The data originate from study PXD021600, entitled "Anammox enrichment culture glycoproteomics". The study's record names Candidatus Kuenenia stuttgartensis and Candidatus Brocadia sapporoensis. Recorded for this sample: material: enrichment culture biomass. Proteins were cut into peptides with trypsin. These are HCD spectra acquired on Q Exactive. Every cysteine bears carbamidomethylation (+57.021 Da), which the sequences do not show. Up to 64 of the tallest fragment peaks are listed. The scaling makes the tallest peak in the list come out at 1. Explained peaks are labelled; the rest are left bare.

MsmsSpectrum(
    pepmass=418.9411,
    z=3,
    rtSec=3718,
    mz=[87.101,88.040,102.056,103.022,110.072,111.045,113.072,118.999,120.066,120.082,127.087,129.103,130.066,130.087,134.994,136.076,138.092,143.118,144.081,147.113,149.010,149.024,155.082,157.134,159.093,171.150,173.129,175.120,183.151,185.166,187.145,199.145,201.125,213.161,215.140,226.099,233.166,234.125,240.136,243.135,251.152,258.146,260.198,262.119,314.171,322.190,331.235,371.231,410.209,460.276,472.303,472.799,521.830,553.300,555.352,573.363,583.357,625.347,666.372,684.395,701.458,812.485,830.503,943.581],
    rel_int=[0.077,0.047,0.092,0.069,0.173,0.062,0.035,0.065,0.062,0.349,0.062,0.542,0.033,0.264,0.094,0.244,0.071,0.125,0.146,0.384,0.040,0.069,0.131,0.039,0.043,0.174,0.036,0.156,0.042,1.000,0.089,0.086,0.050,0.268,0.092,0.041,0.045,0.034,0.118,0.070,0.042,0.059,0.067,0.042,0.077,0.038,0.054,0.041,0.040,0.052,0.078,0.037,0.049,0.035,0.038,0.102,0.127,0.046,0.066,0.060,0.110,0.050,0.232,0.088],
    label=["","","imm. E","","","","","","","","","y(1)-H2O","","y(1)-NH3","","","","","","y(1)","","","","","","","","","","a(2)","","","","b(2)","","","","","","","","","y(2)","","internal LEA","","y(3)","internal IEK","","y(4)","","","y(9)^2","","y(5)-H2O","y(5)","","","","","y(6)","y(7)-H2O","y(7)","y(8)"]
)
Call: IVVIEKLEAIK [99%]
PTMs: none | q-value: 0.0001 | Observed mass: 1253.801 Da